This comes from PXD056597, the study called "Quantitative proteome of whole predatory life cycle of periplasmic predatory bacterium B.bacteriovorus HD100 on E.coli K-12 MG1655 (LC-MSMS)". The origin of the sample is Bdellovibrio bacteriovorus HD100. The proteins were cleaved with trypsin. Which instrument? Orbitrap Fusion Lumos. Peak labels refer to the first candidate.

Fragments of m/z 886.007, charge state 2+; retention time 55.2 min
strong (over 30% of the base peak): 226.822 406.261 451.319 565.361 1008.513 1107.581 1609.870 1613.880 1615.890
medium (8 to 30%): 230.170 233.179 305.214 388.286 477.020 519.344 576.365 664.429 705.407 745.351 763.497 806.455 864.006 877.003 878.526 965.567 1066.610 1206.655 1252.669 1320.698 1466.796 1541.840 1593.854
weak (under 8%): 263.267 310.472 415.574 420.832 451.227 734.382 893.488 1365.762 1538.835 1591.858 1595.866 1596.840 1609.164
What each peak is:
m/z 565.36: y2
m/z 1008.51: b7
m/z 406.26: b1
m/z 451.32: y1
m/z 1107.58: b8
m/z 1206.66: b9
m/z 664.43: y3
m/z 763.50: y4
m/z 305.21: whole tag
m/z 705.41: b4
m/z 1066.61: y7
m/z 519.34: b2
m/z 1320.70: b10
m/z 877.00: precursor-H2O 2+
m/z 806.46: b5
m/z 1252.67: y9
m/z 878.53: y5
m/z 576.37: b3
m/z 893.49: b6
m/z 1365.76: y10
Top candidate: [+304.2071]-TLGETSDVVNK[+304.2071]
Posterior probability: 0.99
Mods: a TMTpro tag on the N-terminus and a TMTpro tag on K11; Matched intensity: 52%; Bond coverage: 10 of 10; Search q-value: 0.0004; Protein: Histidine--tRNA ligase (hisS, P60913); Measured neutral mass: 1769.999 Da